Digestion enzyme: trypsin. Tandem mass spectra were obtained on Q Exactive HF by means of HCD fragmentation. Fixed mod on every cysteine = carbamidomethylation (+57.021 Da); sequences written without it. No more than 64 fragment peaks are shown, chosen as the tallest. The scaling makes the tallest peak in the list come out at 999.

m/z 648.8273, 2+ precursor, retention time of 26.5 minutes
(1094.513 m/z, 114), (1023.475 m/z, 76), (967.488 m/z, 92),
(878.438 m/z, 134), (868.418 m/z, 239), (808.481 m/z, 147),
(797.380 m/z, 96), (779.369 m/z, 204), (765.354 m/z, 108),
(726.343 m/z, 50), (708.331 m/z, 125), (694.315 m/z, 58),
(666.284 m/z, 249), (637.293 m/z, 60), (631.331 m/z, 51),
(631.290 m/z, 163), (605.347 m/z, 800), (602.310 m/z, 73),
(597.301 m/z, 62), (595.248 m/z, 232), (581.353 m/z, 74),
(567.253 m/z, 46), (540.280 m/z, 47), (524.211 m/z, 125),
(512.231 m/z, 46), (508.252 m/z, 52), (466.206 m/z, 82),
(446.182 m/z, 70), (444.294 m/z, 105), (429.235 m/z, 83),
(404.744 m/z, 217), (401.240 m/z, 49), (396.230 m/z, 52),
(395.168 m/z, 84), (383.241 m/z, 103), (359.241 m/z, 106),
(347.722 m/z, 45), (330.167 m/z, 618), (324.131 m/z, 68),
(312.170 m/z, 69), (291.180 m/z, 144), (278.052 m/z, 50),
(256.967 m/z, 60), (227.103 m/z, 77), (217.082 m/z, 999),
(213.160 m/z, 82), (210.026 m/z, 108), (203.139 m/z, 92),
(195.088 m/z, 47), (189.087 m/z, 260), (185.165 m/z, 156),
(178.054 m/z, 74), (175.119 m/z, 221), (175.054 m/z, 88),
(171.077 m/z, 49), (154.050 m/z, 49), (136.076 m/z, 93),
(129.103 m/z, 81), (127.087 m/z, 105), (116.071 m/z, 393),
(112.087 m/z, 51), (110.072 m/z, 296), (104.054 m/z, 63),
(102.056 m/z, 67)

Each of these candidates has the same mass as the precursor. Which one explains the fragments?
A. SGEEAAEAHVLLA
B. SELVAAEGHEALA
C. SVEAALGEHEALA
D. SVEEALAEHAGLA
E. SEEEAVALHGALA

Answer: B, SELVAAEGHEALA.

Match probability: 99%
Peak labels: 203.14 [y2]; 540.28 [y5]; 597.30 [y6]; 726.34 [y7]; 797.38 [y8]; 868.42 [y9]; 967.49 [y10]; 217.08 [b2]; 330.17 [b3]; 429.24 [b4]; 1023.48 [b10]; 1094.51 [b11]; 708.33 [y7-H2O]; 779.37 [y8-H2O]; 189.09 [a2]; 401.24 [a4]; 324.13 [internal EGH]; 395.17 [internal AEGH]; 102.06 [imm. E]; 110.07 [imm. H]